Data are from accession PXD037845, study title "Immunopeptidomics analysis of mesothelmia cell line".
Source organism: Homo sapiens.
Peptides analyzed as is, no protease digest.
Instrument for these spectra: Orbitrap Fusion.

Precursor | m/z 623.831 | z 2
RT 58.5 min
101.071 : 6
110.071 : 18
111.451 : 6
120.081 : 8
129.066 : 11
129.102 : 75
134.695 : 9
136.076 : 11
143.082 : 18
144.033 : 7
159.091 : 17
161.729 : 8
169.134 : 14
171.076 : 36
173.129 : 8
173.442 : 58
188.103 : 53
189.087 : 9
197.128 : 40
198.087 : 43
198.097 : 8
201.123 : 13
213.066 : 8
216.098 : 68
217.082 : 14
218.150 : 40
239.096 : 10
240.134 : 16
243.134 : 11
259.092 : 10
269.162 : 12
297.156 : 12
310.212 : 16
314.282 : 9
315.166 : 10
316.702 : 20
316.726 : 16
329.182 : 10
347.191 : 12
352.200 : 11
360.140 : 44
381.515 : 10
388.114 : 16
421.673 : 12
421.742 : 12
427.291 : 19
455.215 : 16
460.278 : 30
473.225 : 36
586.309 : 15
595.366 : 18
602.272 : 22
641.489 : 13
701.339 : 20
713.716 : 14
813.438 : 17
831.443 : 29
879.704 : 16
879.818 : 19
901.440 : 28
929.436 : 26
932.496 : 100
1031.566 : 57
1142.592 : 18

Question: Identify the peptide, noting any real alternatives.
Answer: NTVTEEILEKA - near certain

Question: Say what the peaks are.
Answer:
ion	m/z
a2	188.103
b2-H2O	198.087
y2-NH3	201.123
b2	216.098
y2	218.150
b3-H2O	297.156
b3	315.166
y3-H2O	329.182
y3	347.191
TEE internal	360.140
y4	460.278
TEEI internal	473.225
y7-H2O	813.438
y7	831.443
y8	932.496
y9	1031.566